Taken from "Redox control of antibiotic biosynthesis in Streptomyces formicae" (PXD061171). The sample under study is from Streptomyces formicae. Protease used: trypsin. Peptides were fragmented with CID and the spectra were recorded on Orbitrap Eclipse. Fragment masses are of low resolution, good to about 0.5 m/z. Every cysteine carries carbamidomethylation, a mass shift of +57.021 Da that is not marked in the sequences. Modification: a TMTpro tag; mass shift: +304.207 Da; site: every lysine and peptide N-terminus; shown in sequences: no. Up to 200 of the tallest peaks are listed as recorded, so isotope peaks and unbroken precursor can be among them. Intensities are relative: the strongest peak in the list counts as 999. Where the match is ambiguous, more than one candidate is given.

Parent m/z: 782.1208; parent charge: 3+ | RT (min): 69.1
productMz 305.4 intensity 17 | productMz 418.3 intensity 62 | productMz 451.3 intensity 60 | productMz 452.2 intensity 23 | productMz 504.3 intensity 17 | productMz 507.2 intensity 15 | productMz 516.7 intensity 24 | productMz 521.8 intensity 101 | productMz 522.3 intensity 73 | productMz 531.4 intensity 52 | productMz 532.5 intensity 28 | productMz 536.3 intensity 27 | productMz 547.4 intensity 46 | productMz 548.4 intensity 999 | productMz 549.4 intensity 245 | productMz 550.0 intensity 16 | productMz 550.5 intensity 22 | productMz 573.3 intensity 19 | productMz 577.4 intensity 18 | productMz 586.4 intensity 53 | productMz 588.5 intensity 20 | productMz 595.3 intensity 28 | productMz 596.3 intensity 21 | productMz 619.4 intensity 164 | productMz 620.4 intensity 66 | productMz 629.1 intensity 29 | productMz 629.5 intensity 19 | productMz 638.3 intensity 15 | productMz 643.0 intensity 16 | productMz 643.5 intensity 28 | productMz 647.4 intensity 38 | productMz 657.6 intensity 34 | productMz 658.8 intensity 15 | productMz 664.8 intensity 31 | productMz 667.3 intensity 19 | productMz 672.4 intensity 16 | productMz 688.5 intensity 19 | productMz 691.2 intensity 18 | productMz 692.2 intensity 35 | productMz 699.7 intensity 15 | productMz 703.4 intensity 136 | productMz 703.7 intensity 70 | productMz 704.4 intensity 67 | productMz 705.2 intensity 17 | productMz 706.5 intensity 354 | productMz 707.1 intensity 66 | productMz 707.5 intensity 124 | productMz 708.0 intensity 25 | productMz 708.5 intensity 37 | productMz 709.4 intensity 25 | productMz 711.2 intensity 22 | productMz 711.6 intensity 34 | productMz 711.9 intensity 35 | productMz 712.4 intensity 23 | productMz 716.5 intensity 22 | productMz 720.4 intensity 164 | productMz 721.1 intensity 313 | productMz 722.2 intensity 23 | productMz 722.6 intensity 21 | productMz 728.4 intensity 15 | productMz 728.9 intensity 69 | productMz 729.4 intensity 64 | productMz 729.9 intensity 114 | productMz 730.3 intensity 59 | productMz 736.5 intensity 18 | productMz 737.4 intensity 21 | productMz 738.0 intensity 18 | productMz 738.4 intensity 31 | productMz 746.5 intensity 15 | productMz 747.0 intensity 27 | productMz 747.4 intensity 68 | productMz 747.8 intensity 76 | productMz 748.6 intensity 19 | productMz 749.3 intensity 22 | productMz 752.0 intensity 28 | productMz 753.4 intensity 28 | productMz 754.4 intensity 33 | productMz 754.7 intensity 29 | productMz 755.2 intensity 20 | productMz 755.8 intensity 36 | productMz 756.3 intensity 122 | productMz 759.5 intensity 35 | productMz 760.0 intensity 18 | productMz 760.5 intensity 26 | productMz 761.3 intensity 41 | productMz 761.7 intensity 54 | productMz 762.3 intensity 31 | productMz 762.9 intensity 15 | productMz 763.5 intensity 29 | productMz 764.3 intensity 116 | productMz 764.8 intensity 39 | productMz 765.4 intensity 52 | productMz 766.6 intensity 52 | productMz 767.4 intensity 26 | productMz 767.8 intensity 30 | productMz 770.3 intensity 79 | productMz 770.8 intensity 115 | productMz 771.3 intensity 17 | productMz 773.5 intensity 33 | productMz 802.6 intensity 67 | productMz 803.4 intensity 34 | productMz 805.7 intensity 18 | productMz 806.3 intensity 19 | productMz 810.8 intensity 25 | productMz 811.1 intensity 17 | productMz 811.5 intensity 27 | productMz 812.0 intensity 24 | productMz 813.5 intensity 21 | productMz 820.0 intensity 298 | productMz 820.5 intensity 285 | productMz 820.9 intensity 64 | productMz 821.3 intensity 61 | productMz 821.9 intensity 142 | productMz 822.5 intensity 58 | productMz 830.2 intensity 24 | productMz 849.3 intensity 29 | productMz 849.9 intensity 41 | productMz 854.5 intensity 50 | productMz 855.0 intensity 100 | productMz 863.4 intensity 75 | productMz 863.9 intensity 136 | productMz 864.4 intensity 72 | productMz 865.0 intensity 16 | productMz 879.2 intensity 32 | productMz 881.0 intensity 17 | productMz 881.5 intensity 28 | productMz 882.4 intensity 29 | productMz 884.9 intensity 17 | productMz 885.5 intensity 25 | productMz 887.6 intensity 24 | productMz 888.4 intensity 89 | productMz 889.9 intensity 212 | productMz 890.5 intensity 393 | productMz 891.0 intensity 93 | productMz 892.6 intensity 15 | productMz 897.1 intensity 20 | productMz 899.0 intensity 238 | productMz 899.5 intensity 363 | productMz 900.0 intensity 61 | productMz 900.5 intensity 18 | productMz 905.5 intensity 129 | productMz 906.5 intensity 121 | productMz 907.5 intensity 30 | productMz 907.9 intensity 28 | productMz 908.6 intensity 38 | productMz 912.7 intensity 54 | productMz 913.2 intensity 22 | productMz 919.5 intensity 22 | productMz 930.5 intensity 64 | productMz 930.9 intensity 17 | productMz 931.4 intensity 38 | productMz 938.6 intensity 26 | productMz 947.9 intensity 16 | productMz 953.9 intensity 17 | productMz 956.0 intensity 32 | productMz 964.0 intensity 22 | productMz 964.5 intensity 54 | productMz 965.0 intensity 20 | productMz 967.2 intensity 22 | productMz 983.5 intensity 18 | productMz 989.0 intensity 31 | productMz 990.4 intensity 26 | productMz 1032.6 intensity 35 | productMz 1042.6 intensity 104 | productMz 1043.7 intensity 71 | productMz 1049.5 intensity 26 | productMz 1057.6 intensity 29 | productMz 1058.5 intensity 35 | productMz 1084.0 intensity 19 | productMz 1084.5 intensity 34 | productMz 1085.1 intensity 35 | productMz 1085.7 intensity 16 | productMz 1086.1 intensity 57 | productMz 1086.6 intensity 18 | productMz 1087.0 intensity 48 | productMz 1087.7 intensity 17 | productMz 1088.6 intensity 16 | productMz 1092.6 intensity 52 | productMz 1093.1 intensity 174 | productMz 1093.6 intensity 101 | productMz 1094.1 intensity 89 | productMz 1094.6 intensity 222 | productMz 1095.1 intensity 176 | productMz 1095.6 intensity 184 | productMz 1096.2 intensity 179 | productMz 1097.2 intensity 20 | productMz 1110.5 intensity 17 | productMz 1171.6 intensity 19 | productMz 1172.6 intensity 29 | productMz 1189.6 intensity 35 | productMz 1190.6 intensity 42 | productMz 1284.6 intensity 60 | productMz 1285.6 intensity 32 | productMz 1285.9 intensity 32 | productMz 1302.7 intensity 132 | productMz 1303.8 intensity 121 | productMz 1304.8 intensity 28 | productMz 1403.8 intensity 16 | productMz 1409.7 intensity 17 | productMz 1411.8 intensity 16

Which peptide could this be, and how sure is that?
LLGDVQTGTLHQASAPK - almost certain

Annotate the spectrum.
y2 at 548.4; y4 at 706.5; b13²⁺ at 820.0; y2 iso1 at 549.4; b15-H2O²⁺ at 889.9; b11²⁺ at 720.4; y3 at 619.4; y13²⁺ at 821.9; b14²⁺ at 863.9; b4 at 703.4; b10 at 1302.7; y6 at 905.5; b10 iso1 at 1303.8; y7 at 1042.6; y7²⁺ at 521.8; y6-NH3 at 888.4; y7 iso1 at 1043.7; b5 at 802.6; y3 iso1 at 620.4; b6 at 930.5; b1 at 418.3; y1 at 451.3; b2 at 531.4; b9 at 1189.6; y5-H2O at 759.5; b5 iso1 at 803.4; y6-H2O at 887.6; y1 iso1 at 452.2

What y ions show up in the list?
y1, y2, y3, y4, y6, y7 and y13.

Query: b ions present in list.
b1, b2, b4, b5, b6, b9, b10, b11, b13 and b14.

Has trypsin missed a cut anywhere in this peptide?
Zero.

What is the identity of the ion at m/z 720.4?
Ion b11²⁺ is the peak at m/z 720.4: the first 11 residues (LLGDVQTGTLH), charge 2+.